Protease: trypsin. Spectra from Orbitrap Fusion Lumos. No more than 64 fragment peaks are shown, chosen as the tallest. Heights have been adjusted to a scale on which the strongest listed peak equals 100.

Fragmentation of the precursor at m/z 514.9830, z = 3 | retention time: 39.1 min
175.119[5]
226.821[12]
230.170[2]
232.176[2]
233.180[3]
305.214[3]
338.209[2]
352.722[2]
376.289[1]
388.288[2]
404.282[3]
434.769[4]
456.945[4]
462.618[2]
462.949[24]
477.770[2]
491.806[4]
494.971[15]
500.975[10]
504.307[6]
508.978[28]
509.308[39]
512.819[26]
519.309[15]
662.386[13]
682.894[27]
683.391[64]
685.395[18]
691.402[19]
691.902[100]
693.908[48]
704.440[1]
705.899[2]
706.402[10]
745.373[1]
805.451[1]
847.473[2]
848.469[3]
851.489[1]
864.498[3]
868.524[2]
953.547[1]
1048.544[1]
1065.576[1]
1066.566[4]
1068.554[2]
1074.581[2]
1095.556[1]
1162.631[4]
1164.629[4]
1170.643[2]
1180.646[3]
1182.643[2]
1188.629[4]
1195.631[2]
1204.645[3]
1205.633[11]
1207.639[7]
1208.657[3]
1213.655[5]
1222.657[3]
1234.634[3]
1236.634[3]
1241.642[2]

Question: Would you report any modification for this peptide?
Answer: Yes, record a TMTpro tag on the N-terminus and a TMTpro tag on K6.

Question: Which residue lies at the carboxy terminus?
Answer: It is arginine (R).

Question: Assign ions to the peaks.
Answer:
- 509.308: precursor-NH3+++
- 508.978: precursor-H2O+++
- 512.819: y5++
- 519.309: b2
- 504.307: y5-NH3++
- 175.119: y1
- 434.769: y4++
- 305.214: cleaved tag
- 404.282: b1
- 868.524: y4
- 338.209: b3++
- 352.722: y3-NH3++
- 704.440: y3-NH3
- 805.451: b4-NH3
- 376.289: a1

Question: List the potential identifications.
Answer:
- [TMTpro]-VDRFNK[TMTpro]R, 95%

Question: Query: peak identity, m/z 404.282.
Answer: The identity of the m/z 404.282 peak is b1: the first residue (V), charge 1+.

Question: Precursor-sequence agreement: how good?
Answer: Expected m/z 514.9835; deviation -1.0 ppm.